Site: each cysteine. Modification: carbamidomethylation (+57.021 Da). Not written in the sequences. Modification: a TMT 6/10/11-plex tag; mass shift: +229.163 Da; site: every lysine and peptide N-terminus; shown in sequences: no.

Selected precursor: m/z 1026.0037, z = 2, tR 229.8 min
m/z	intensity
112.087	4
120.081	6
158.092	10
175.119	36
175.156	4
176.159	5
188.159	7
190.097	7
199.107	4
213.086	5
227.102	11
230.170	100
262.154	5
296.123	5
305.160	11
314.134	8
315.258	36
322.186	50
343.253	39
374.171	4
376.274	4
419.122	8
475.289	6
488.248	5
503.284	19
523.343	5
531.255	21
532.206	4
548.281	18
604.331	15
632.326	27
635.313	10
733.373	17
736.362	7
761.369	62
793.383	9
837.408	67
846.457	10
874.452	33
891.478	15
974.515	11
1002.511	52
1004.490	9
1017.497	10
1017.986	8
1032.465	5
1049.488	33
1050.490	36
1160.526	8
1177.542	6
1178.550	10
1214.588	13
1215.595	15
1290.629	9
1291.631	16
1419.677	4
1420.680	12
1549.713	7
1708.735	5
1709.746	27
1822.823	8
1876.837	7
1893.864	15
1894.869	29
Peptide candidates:
- ICEELQPDTTSPEFR [near certain, 99%]
PTMs: only the fixed ones
Monoisotopic mass: 2049.9880 Da
Precursor mass error: +2.4 ppm
Bonds covered: 12 of 14
Protein match: AAA+ ATPase domain-containing protein (CHLRE_16g685450v5, A0A2K3CUR8)
Residues: 3675-3689
Residues the ladder does not order: P7-D8, P12-E13
Matched peaks:
112.087	4	R-NH3 immonium
120.081	6	F immonium
158.092	10	y1-NH3
175.119	36	y1
175.156	4	unassigned
176.159	5	unassigned
188.159	7	unassigned
190.097	7	unassigned
199.107	4	internal PE-CO
213.086	5	internal PD
227.102	11	internal PE
230.170	100	whole tag
262.154	5	unassigned
296.123	5	internal PDT-H2O
305.160	11	y2-NH3
314.134	8	internal PDT
315.258	36	a1
322.186	50	y2
343.253	39	b1
374.171	4	internal PEF
376.274	4	unassigned
419.122	8	internal CEE
475.289	6	a2
488.248	5	unassigned
503.284	19	b2
523.343	5	unassigned
531.255	21	y4-NH3
532.206	4	internal CEEL
548.281	18	y4
604.331	15	a3
632.326	27	b3
635.313	10	y5
733.373	17	a4
736.362	7	y6
761.369	62	b4
793.383	9	unassigned
837.408	67	y7
846.457	10	a5
874.452	33	b5
891.478	15	unassigned
974.515	11	a6
1002.511	52	b6
1004.490	9	unassigned
1017.497	10	unassigned
1017.986	8	unassigned
1032.465	5	y9-NH3
1049.488	33	y9
1050.490	36	y9 isotope
1160.526	8	y10-NH3
1177.542	6	y10
1178.550	10	unassigned
1214.588	13	b8
1215.595	15	b8 isotope
1290.629	9	y11
1291.631	16	unassigned
1419.677	4	y12
1420.680	12	unassigned
1549.713	7	unassigned
1708.735	5	y14
1709.746	27	unassigned
1822.823	8	unassigned
1876.837	7	unassigned
1893.864	15	unassigned
1894.869	29	unassigned

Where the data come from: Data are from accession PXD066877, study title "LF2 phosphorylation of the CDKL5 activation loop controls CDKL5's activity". The sample was sourced from Chlamydomonas reinhardtii. Experimental condition: method: TMT 6-plex, Q Exactive Plus. The protease here was trypsin. Acquired with HCD fragmentation.